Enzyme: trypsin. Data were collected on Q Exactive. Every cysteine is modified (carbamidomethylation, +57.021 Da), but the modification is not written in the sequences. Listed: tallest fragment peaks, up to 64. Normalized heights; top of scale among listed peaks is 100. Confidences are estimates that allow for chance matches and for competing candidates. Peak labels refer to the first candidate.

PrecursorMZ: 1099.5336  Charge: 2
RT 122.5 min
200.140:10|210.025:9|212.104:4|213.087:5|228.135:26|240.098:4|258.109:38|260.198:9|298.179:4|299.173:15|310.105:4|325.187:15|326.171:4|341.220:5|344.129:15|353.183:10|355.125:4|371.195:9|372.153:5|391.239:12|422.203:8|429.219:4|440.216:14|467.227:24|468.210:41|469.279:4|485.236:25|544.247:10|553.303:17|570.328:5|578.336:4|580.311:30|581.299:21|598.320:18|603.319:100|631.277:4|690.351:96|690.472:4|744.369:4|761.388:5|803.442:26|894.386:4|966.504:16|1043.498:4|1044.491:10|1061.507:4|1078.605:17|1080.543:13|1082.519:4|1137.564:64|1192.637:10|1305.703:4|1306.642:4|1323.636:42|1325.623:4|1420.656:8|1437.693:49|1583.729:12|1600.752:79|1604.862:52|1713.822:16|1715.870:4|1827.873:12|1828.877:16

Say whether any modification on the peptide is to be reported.
No.

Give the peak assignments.
603.32	y5
690.35	y6
1600.75	y13
1137.56	y10
1437.69	y12
1323.64	y11
468.21	b5-NH3
258.11	b3
580.31	b6-H2O
228.14	int(LN)
803.44	y7
485.24	b5
467.23	b5-H2O
581.30	b6-NH3
598.32	b6
1713.82	y14
1828.88	y15 isotope
966.50	y8
344.13	int(PDM)
299.17	int(ALN)
1080.54	y9
1827.87	y15
1583.73	y13-NH3
391.24	y3
353.18	b4-H2O
200.14	int(LN-CO)
1044.49	b9-NH3
260.20	y2
371.20	b4
1420.66	y12-NH3
761.39	b7
570.33	a6
341.22	int(LNI)
213.09	int(PD)
298.18	int(ISP)
1061.51	b9
1043.50	b9-H2O
240.10	b3-H2O

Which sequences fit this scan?
EGALNIYNWGNYISPDMIK (very high, 99%)

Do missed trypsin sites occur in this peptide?
The peptide contains none.